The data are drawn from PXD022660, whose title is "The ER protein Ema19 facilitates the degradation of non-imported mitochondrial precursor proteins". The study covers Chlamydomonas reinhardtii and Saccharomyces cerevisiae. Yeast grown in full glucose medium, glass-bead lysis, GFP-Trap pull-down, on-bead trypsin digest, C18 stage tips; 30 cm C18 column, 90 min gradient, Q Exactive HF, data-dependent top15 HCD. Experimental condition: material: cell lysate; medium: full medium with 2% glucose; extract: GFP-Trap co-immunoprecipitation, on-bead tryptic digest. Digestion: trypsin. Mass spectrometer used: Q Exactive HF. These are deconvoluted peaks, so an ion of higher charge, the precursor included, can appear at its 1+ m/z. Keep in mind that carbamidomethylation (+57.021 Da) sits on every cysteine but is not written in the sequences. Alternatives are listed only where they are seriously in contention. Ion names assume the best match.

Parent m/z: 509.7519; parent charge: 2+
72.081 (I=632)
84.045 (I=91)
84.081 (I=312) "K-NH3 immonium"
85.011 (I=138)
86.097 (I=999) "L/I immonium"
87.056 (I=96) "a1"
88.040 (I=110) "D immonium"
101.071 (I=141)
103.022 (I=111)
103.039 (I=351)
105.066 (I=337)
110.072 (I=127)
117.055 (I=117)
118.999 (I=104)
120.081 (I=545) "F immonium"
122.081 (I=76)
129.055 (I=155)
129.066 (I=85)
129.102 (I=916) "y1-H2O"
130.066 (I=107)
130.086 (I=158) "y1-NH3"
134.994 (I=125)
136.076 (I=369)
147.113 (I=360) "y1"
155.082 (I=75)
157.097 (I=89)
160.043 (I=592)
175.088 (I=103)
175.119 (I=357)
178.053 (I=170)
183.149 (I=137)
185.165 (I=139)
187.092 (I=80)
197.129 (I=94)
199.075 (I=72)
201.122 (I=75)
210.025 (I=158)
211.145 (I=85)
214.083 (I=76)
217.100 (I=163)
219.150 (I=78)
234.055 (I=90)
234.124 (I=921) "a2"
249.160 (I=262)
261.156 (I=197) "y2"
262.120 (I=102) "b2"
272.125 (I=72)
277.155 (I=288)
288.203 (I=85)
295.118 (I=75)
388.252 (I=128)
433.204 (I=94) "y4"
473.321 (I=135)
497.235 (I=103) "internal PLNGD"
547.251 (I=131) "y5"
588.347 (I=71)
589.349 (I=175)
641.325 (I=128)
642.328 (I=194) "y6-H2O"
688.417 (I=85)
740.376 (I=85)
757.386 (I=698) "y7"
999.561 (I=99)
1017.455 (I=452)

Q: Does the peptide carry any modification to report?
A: No, none to report.

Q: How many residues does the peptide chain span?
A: Residue count: 9.

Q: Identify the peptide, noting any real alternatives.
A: NFPLNGDNK
Conf.: very high

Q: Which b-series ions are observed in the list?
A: b2.

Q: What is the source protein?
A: DNA-directed RNA polymerase I subunit RPA34 (RPA34, P47006, Saccharomyces cerevisiae), residues 37 to 45.

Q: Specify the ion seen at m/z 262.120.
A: m/z 262.120 is b2: the first 2 residues (NF), charge 1+.

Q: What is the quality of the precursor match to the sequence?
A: Theoretical m/z 509.7513; mass error +1.3 ppm.